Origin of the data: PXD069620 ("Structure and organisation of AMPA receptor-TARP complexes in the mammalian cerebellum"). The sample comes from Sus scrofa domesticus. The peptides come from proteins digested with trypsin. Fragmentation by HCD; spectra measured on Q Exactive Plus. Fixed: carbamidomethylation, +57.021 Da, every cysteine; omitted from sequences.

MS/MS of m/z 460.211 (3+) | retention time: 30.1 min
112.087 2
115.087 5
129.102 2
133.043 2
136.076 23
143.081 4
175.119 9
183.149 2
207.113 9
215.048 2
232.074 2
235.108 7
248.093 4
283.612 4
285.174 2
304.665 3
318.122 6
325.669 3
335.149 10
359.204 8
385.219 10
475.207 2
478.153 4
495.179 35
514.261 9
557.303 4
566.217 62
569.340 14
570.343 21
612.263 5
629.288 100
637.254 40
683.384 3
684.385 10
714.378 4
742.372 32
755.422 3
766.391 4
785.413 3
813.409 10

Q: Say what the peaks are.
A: 112.087 [imm(R-NH3)], 115.087 [AA-CO internal], 133.043 [imm(C(cam))], 143.081 [AA internal], 175.119 [y1+], 232.074 [AC internal], 248.093 [y3++], 283.612 [y4++], 318.122 [y2-NH3+], 335.149 [y2+], 385.219 [b3+], 478.153 [y3-NH3+], 495.179 [y3+], 514.261 [b4+], 566.217 [y4+], 612.263 [b5-NH3+], 629.288 [b5+], 637.254 [y5+], 714.378 [a6+], 742.372 [b6+], 785.413 [a7+], 813.409 [b7+]

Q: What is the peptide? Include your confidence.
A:
#1 RLDEDLAACCR	confident

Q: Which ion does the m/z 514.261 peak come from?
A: That's b4+ at m/z 514.261, in other words the first 4 residues (RLDE), charge 1+.